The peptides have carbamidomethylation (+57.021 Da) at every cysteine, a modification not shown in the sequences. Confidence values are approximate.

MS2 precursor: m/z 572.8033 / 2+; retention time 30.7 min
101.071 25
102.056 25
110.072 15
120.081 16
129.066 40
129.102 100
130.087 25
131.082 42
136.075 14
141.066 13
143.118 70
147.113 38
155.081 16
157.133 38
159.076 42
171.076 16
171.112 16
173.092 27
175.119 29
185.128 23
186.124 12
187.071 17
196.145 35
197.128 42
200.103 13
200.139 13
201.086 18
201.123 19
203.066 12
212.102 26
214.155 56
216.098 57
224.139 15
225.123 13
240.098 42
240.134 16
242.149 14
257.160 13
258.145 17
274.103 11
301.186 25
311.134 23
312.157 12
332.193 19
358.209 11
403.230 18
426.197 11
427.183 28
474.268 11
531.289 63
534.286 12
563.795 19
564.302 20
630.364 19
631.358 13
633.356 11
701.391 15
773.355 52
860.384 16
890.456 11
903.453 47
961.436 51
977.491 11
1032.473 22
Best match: QISDAVGAAGQK (prob. 0.99)
PTMs: none
Formula: C47H81N15O18
Precursor error: +3.2 ppm
Bonds covered: 7 of 11
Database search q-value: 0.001
Observed mass: 1143.592 Da
Matched peaks:
101.071 25 a1
102.056 25 none
110.072 15 none
120.081 16 none
129.066 40 none
129.102 100 y1-H2O
130.087 25 y1-NH3
131.082 42 none
136.075 14 none
141.066 13 none
143.118 70 none
147.113 38 y1
155.081 16 none
157.133 38 none
159.076 42 none
171.076 16 none
171.112 16 none
173.092 27 none
175.119 29 none
185.128 23 none
186.124 12 none
187.071 17 none
196.145 35 none
197.128 42 none
200.103 13 internal GAA
200.139 13 none
201.086 18 none
201.123 19 none
203.066 12 none
212.102 26 none
214.155 56 a2
216.098 57 none
224.139 15 b2-H2O
225.123 13 b2-NH3
240.098 42 none
240.134 16 none
242.149 14 b2
257.160 13 y2-H2O
258.145 17 y2-NH3
274.103 11 internal SDA
301.186 25 a3
311.134 23 none
312.157 12 b3-NH3
332.193 19 y3
358.209 11 none
403.230 18 y4
426.197 11 b4-H2O
427.183 28 b4-NH3
474.268 11 y5
531.289 63 y6
534.286 12 none
563.795 19 precursor-H2O²⁺
564.302 20 precursor-H2O²⁺ M+1
630.364 19 none
631.358 13 none
633.356 11 none
701.391 15 y8
773.355 52 none
860.384 16 none
890.456 11 none
903.453 47 y10
961.436 51 none
977.491 11 none
1032.473 22 none

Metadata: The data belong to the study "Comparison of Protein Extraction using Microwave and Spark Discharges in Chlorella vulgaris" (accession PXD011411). This sample is of Chlorella vulgaris origin. Recorded for this sample: material: whole cells; treatment: spark discharge; extract: pellet; time: directly processed. The proteins were cleaved with trypsin. Fragmentation: HCD; instrument: Q Exactive.